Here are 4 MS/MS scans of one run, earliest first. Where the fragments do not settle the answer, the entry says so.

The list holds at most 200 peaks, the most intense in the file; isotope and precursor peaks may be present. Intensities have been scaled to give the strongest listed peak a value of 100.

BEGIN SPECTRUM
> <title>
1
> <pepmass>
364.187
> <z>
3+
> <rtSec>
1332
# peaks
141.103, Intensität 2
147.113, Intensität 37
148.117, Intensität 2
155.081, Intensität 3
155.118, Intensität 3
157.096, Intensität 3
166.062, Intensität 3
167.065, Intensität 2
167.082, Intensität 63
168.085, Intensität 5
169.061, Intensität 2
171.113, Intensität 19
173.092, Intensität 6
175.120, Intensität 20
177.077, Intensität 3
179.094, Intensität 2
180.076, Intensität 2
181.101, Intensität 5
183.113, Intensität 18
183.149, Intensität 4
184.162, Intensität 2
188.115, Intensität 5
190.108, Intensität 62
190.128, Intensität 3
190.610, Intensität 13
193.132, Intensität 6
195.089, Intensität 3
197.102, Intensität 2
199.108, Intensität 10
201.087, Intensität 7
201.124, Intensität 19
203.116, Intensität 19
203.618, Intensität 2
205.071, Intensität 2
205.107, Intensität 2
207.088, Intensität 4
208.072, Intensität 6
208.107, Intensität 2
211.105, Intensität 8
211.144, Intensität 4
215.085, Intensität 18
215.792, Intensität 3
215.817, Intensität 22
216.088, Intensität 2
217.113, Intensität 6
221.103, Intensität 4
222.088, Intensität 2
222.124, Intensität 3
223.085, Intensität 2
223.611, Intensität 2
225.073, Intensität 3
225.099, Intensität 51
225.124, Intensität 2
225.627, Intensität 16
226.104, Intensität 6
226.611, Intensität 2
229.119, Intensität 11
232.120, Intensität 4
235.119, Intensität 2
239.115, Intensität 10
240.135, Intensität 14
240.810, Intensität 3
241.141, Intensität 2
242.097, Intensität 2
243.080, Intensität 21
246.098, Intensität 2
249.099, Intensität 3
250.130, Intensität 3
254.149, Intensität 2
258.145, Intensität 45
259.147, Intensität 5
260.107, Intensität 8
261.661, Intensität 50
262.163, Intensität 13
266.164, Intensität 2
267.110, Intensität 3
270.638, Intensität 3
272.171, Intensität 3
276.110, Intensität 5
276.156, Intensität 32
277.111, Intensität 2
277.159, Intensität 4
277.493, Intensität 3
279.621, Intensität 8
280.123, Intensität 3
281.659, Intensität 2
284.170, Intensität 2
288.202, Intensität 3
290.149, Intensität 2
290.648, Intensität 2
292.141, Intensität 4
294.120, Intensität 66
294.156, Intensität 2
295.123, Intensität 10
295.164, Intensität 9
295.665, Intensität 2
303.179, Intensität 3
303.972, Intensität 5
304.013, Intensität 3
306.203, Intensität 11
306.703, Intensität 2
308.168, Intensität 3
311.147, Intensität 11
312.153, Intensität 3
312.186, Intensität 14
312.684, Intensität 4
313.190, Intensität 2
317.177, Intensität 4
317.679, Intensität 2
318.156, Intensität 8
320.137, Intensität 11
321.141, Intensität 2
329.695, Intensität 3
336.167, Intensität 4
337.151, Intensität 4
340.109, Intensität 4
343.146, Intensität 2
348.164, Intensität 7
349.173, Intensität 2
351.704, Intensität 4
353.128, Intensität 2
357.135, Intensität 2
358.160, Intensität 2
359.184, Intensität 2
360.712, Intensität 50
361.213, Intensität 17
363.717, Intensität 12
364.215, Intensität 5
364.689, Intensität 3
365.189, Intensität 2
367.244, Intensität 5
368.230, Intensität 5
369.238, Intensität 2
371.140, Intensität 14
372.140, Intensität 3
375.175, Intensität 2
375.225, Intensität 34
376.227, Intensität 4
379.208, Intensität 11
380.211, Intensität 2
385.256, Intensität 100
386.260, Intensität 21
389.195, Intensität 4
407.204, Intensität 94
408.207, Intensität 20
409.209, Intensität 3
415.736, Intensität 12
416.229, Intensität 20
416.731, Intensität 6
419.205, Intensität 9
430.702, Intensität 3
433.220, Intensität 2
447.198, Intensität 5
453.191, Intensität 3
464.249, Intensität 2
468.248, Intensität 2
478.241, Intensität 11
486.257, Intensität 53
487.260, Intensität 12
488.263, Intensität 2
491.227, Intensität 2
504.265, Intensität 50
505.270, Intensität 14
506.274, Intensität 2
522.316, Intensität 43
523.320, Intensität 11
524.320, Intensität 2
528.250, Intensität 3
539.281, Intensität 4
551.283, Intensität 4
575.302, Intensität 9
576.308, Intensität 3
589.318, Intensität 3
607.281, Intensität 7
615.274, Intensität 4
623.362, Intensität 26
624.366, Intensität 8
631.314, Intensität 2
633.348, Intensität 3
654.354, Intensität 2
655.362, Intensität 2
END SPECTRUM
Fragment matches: no assignments
Sequence: unassigned

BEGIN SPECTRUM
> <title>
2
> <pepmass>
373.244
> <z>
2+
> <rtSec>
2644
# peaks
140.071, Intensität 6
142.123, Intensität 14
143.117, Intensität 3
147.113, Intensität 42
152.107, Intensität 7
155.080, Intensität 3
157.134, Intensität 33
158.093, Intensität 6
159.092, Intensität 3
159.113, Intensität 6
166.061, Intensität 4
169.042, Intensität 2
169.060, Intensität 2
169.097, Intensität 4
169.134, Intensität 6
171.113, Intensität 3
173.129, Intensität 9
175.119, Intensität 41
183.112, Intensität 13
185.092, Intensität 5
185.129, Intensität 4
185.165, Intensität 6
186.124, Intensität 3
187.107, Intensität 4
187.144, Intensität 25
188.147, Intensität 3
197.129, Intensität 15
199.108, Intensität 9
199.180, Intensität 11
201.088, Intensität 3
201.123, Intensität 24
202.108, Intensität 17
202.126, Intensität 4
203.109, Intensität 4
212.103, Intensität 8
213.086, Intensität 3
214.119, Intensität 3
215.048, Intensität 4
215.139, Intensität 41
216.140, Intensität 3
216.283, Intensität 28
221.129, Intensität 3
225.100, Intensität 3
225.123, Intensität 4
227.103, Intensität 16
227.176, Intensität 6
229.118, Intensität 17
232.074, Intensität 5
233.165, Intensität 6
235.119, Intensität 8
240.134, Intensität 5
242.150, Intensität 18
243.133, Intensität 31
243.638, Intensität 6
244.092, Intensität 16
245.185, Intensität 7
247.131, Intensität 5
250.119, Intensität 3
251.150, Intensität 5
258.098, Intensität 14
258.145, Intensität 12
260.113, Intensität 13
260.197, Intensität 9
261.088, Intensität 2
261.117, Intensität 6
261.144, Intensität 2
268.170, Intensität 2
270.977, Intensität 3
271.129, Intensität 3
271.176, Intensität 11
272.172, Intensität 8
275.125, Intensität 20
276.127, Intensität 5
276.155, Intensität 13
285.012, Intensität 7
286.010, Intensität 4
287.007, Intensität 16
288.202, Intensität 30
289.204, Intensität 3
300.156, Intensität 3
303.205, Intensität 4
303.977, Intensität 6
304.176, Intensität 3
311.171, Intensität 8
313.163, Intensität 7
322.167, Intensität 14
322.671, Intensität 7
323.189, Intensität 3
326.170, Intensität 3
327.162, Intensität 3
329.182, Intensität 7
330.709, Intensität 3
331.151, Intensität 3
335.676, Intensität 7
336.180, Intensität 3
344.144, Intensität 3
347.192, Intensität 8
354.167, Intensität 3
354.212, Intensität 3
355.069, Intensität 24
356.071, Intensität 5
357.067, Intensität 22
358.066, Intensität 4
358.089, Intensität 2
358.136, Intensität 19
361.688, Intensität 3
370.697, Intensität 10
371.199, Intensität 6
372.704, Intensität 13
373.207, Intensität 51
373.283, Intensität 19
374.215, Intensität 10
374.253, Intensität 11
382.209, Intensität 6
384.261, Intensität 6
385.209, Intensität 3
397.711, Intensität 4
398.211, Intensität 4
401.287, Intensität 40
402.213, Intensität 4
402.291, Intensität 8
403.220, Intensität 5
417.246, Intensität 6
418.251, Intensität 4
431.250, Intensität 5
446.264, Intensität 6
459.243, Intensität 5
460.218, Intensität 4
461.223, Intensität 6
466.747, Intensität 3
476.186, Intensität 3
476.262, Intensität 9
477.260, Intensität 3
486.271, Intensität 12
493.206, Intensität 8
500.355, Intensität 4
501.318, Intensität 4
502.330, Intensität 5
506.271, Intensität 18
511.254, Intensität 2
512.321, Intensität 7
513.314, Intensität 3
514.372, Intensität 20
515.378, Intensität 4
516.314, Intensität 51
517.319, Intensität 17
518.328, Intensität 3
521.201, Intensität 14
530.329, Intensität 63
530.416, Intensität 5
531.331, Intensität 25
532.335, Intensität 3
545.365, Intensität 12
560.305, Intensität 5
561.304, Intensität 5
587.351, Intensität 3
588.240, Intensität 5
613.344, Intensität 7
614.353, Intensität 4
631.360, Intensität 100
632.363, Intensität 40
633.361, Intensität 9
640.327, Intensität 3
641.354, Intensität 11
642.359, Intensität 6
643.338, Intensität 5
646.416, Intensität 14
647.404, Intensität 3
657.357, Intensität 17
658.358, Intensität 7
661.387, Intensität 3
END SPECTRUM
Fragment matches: no assignments
Sequence: not identified

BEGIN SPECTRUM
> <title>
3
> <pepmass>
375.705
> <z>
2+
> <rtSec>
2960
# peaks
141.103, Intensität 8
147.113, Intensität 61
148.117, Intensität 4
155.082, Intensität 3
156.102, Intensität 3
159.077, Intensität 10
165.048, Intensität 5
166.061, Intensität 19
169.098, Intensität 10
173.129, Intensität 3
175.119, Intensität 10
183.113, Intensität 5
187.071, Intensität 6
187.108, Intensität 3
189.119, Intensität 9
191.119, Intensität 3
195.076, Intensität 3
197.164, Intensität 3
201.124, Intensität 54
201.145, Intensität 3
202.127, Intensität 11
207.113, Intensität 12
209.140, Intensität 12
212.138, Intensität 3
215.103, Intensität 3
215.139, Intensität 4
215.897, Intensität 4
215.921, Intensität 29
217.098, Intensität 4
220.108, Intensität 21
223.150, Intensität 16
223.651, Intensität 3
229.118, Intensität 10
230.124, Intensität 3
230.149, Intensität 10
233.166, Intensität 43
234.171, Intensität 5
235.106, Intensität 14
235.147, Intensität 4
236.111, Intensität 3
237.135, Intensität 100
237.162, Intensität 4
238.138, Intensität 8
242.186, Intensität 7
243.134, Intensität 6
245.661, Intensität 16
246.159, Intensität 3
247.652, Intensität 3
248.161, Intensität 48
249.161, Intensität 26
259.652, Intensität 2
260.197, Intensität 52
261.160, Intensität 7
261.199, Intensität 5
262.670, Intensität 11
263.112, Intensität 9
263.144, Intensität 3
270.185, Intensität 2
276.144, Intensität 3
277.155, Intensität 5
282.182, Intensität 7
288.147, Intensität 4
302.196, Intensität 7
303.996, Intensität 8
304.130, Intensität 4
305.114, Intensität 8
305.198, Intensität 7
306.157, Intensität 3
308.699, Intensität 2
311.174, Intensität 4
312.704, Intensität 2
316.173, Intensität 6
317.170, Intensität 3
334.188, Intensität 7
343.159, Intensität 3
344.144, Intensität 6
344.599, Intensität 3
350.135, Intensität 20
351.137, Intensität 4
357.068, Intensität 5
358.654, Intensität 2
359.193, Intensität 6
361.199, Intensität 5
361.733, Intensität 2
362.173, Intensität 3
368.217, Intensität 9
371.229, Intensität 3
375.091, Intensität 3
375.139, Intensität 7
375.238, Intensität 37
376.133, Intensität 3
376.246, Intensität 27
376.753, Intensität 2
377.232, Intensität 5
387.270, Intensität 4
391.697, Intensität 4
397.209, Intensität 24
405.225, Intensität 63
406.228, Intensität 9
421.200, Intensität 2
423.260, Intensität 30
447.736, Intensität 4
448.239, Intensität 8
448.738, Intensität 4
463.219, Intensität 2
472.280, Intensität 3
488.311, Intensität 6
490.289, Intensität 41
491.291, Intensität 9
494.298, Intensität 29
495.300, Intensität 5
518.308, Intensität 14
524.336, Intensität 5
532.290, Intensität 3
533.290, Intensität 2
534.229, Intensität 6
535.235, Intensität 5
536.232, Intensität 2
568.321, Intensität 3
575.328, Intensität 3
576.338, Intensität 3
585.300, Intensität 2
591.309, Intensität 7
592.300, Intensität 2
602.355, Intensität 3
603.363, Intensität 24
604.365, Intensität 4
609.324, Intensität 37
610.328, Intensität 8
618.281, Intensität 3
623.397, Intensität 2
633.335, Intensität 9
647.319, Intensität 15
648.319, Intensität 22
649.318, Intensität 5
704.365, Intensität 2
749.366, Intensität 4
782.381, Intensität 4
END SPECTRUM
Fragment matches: no assignments
Sequence: no peptide assigned
Part of the spectrum fits: VHPALDAYIK, charge 3, m/z 376.21; its peaks: 147.113: y1; 237.135: b2; 260.197: y2; 334.188: b3; 405.225: b4; 423.260: y3; 494.298: y4; 518.308: b5; 609.324: y5; 633.335: b6

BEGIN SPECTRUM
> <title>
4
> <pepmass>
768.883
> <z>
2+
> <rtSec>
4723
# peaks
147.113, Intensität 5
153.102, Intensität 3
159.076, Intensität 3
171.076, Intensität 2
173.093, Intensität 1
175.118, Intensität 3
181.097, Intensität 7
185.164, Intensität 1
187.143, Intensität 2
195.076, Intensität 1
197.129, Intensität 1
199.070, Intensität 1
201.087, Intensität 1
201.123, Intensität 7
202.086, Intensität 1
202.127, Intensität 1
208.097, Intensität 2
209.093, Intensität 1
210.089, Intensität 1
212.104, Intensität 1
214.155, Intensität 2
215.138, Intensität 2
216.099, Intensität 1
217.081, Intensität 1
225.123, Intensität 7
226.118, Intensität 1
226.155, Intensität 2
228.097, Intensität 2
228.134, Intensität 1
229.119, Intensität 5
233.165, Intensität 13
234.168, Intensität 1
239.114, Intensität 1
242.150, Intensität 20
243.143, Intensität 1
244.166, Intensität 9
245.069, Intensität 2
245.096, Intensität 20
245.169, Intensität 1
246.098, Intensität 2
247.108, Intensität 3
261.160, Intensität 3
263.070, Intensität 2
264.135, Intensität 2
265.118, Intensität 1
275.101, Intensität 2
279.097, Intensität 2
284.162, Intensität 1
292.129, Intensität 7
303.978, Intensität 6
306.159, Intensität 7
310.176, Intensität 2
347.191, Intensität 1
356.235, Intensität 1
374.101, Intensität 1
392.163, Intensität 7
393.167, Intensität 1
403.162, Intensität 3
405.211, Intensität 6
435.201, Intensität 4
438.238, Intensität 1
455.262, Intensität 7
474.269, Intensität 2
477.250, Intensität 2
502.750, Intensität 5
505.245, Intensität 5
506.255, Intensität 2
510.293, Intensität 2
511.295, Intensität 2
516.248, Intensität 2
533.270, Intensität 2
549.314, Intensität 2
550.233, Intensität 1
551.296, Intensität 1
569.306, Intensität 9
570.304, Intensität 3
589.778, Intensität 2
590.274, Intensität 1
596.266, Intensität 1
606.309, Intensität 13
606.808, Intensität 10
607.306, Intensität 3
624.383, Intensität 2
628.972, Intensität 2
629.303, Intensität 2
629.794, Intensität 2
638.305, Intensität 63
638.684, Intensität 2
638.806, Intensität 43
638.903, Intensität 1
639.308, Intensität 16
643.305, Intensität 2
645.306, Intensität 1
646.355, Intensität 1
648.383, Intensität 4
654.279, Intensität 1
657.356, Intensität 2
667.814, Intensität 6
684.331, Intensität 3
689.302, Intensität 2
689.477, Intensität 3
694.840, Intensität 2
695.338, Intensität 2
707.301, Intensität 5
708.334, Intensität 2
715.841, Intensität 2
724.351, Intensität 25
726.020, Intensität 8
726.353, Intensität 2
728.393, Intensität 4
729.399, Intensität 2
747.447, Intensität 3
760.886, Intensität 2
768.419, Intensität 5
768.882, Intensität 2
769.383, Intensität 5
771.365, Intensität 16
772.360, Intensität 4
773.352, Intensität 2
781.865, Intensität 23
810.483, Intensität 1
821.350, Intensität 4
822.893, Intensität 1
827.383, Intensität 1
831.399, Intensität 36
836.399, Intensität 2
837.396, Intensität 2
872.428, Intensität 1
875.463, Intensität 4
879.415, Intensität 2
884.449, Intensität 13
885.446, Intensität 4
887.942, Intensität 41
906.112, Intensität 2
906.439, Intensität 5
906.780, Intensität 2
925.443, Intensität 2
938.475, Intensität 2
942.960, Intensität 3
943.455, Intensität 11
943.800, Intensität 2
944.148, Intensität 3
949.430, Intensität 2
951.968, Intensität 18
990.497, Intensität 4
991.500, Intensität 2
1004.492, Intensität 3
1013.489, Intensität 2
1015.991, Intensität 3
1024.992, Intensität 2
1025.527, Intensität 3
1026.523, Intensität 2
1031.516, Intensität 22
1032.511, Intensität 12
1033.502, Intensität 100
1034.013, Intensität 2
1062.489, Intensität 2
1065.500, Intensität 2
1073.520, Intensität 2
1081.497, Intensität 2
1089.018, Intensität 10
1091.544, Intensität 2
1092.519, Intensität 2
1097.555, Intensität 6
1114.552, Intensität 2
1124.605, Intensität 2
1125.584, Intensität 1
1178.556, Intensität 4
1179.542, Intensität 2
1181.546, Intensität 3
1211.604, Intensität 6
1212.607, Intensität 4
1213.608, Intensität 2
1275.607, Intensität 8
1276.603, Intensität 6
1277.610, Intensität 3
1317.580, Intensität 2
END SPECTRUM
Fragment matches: no assignments
Sequence: no confident match
Part of the spectrum fits: GTSVDGHSLASSNTDFAFSLYK, charge 3, m/z 768.70; its peaks: 147.113: y1; 159.076: b2; 310.176: y2; 510.293: y4; 657.356: y5; 728.393: y6; 875.463: y7; 925.443: b10; 990.497: y8; 1091.544: y9

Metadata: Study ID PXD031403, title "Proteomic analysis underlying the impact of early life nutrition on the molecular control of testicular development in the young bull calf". The sample was obtained from Bos taurus. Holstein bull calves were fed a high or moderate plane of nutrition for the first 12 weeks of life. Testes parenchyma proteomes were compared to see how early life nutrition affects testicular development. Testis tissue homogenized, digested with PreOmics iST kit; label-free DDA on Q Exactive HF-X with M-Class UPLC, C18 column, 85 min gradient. The sample: material: testes parenchyma. Proteins were cut into peptides with trypsin. Fragmentation by HCD.